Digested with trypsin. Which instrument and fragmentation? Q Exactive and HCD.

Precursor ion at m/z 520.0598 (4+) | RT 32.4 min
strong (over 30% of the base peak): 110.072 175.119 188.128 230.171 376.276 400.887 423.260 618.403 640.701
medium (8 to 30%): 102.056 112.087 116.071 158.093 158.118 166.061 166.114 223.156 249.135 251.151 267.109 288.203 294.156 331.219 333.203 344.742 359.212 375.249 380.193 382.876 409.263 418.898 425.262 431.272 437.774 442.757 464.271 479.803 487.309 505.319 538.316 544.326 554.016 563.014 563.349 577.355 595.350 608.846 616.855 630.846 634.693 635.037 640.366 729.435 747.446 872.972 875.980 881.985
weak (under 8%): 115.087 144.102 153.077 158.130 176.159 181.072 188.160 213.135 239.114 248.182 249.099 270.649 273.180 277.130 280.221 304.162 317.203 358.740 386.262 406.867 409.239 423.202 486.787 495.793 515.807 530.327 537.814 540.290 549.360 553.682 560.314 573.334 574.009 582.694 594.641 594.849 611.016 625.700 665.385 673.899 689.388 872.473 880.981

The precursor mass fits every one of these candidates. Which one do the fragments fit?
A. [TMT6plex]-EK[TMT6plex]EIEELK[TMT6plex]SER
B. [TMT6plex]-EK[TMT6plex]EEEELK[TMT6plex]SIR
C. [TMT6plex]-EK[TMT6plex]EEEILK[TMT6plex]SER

Which one? A, [TMT6plex]-EK[TMT6plex]EIEELK[TMT6plex]SER. b and y ions matched: 15 for A, 7 for B and 11 for C.

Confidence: almost certain, 99%
Ions assigned: 230.171 intact tag, 175.119 y1, 423.260 b3++, 102.056 E immonium, 608.846 b6++, 544.326 b5++, 431.272 y5++, 635.037 b10+++, 563.349 b8+++ isotope, 563.014 b8+++, 112.087 R-NH3 immonium, 158.093 y1-NH3, 479.803 b4++, 359.212 b1, 616.855 y8++, 729.435 int. K[TMT6plex]EIE, 331.219 a1, 495.793 y6++, 515.807 parent-NH3++++, 358.740 b2++, 560.314 y7++, 665.385 b7++, 304.162 y2, 486.787 y6-H2O++